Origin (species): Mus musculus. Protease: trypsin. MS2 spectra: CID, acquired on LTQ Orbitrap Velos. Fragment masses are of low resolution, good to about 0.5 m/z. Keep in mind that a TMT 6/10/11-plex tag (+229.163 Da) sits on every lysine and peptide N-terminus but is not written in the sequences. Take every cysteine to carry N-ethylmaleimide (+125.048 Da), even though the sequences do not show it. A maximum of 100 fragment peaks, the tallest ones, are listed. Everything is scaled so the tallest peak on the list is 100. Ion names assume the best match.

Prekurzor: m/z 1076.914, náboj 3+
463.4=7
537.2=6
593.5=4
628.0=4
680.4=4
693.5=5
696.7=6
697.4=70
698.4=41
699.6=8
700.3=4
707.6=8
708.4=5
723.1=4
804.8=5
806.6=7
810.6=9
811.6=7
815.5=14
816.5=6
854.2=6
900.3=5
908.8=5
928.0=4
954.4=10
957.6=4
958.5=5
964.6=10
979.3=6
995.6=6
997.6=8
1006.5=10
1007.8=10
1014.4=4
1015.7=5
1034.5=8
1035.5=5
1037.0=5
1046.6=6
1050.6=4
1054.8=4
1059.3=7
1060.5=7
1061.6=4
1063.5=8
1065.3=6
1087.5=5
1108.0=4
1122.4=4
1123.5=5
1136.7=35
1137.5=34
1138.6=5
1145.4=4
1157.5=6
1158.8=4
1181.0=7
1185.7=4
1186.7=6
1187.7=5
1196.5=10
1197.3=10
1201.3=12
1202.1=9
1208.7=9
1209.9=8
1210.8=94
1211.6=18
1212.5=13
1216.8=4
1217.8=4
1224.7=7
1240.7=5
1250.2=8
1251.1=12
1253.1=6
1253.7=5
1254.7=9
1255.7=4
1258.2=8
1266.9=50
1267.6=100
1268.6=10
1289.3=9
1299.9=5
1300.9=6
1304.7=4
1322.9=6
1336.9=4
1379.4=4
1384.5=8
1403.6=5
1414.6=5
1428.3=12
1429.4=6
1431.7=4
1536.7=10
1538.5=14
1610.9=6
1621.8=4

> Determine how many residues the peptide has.
It has 21 residues.

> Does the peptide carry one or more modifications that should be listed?
Negative.

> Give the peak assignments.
{"y2": 463.4, "y4": 697.4, "y6": 957.6, "y9": 1304.7, "b3": 815.5, "b5": 1015.7, "b7": 1185.7, "b13(2+)": 1006.5, "b15(2+)": 1136.7, "b17(2+)": 1266.9, "b16-H2O(2+)": 1201.3, "y5 or y11(2+)": 810.6, "b12-H2O(2+) or b12-NH3(2+)": 954.4, "b5-H2O or b13-H2O(2+)": 997.6, "b14-H2O(2+) or b14-NH3(2+)": 1063.5, "y4 iso1": 698.4, "b3 iso1": 816.5}

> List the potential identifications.
KLDSLGLCPVSCSMEFIPHSK
Confidence: secure
Not ruled out: none

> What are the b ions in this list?
b3, b5, b7, b13, b15 and b17.

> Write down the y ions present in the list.
y2, y4, y6 and y9.